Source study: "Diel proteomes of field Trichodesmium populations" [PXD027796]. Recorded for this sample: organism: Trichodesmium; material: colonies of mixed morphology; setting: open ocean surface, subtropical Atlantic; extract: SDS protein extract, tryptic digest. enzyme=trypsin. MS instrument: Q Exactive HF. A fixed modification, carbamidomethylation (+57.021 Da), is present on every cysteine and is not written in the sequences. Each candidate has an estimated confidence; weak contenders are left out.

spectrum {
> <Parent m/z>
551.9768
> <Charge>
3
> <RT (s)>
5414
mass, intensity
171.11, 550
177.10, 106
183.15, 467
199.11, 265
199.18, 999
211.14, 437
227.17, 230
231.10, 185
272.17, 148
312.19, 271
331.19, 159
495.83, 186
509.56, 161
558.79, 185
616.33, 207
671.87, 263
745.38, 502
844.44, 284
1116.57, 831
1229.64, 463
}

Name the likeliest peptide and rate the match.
{"TPLIISGQVERPSEK": "99%"}

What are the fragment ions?
a2 at 171.11, int. PL-CO at 183.15, b2 at 199.11, int. LI-CO at 199.18, int. PL at 211.14, int. LI at 227.17, b3 at 312.19, y10^2 at 558.79, y5 at 616.33, y12^2 at 671.87, y6 at 745.38, y7 at 844.44, y10 at 1116.57, y11 at 1229.64

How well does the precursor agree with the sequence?
The computed m/z is 551.9772; the error is therefore -0.7 ppm.